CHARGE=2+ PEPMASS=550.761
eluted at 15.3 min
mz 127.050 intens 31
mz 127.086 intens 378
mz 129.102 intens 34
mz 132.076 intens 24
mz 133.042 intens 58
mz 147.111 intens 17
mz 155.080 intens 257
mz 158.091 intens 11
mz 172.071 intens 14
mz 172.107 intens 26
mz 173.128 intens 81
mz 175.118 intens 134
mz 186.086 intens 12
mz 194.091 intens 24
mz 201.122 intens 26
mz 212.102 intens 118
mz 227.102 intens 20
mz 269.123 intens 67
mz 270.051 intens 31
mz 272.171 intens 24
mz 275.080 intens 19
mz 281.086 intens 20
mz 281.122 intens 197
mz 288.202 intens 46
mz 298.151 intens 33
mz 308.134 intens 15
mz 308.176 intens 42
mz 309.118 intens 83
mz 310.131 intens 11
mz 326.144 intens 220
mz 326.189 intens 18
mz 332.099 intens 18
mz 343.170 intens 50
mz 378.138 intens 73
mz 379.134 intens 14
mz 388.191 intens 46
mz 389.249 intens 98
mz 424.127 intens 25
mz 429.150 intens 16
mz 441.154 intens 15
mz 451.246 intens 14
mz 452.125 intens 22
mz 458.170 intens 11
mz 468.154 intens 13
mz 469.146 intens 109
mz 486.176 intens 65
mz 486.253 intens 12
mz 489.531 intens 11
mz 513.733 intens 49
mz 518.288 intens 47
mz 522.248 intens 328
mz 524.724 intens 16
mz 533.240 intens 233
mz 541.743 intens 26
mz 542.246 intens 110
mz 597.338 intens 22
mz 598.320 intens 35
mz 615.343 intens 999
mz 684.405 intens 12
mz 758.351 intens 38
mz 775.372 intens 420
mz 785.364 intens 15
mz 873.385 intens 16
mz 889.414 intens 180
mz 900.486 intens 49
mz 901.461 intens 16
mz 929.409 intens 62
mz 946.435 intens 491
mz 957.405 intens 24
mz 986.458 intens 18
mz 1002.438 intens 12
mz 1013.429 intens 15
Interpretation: GPGNC(+57.02)PETLR - 99%
Mods: carbamidomethylation on C5; Molecular formula: C44H73N15O16S; Calculated monoisotopic mass: 1099.5080 Da; Explained intensity: 79%; Bonds covered: 9 of 9; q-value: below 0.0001; Order not fixed by the main ion series: none
Assignments: y1 +R 175.118, y2 +L 288.202, y3 +T 389.249, y4 +E 518.288, y5 +P 615.343, y5(2+) 308.176, y6 +C(+57.02) 775.372, y6(2+) 388.191, y7 +N 889.414, y8 +G 946.435, y9(2+) +P 522.248, b2 +GP 155.080, b3 +G 212.102, b4 +N 326.144, b5 +C(+57.02) 486.176, y1-NH3 158.091, y5-H2O 597.338, y5-NH3 598.320, y6-NH3 758.351, y8-NH3 929.409, y9-NH3(2+) 513.733, b3-H2O 194.091, b4-H2O 308.134, b4-NH3 309.118, b5-NH3 469.146, a2 127.086, a4 298.151, precursor-NH3(2+) 542.246, int GN 172.071, int PE 227.102, int PGN 269.123, int NC(+57.02) 275.080, int GNC(+57.02) 332.099, int PGNC(+57.02) 429.150, Imm-C(cam) 133.042

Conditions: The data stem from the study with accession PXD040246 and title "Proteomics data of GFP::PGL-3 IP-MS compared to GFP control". Sample origin: Caenorhabditis elegans. Sample conditions: material: embryos; treatment: heat stress (26 °C); extract: GFP-Trap immunoprecipitation. The sample was digested using trypsin. Instrument used: Orbitrap Exploris 480. Fragmentation used: HCD.